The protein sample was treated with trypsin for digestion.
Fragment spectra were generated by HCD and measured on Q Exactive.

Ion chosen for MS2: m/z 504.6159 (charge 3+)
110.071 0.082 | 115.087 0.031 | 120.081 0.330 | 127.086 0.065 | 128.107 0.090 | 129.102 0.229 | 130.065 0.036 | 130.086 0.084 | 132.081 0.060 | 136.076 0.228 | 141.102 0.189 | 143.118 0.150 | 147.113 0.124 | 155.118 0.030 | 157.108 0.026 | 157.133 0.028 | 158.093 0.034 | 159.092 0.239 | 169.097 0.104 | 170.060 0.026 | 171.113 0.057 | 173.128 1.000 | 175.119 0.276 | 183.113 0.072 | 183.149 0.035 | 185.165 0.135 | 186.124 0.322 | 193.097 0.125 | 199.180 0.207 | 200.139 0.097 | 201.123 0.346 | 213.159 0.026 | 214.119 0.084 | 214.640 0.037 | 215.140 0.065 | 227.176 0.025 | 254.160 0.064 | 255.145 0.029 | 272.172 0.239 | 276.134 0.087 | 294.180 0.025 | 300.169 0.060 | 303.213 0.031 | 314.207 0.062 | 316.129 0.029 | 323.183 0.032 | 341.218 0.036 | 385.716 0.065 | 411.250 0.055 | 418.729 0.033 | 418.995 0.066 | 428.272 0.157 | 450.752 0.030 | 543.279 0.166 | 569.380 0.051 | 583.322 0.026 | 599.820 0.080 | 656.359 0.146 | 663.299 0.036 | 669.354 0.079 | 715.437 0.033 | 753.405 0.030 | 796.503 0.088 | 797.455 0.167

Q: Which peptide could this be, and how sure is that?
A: TVLIWENLDRPR, 99%

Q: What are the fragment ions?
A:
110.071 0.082 unknown | 115.087 0.031 unknown | 120.081 0.330 unknown | 127.086 0.065 unknown | 128.107 0.090 unknown | 129.102 0.229 unknown | 130.065 0.036 unknown | 130.086 0.084 unknown | 132.081 0.060 unknown | 136.076 0.228 unknown | 141.102 0.189 unknown | 143.118 0.150 unknown | 147.113 0.124 unknown | 155.118 0.030 unknown | 157.108 0.026 y1-18 | 157.133 0.028 unknown | 158.093 0.034 y1-17 | 159.092 0.239 Imm-W | 169.097 0.104 unknown | 170.060 0.026 unknown | 171.113 0.057 unknown | 173.128 1.000 a2 | 175.119 0.276 y1 | 183.113 0.072 b2-18 | 183.149 0.035 unknown | 185.165 0.135 VL-28 internal | 186.124 0.322 unknown | 193.097 0.125 unknown | 199.180 0.207 LI-28 internal | 200.139 0.097 unknown | 201.123 0.346 b2 | 213.159 0.026 VL internal | 214.119 0.084 unknown | 214.640 0.037 y3^2+ | 215.140 0.065 unknown | 227.176 0.025 LI internal | 254.160 0.064 y2-18 | 255.145 0.029 y2-17 | 272.172 0.239 y2 | 276.134 0.087 unknown | 294.180 0.025 unknown | 300.169 0.060 IW internal | 303.213 0.031 unknown | 314.207 0.062 b3 | 316.129 0.029 WE internal | 323.183 0.032 unknown | 341.218 0.036 unknown | 385.716 0.065 y6^2+ | 411.250 0.055 y3-17 | 418.729 0.033 unknown | 418.995 0.066 unknown | 428.272 0.157 y3 | 450.752 0.030 unknown | 543.279 0.166 y8^2+ | 569.380 0.051 unknown | 583.322 0.026 unknown | 599.820 0.080 y9^2+ | 656.359 0.146 y10^2+ | 663.299 0.036 unknown | 669.354 0.079 unknown | 715.437 0.033 unknown | 753.405 0.030 y6-17 | 796.503 0.088 unknown | 797.455 0.167 unknown

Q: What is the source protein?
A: Low-density lipoprotein receptor-related protein 4 (LRP4, O75096), residues 851 to 862.

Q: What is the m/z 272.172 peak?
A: The signal at m/z 272.172 corresponds to y2, namely the last 2 residues (PR), charge 1+.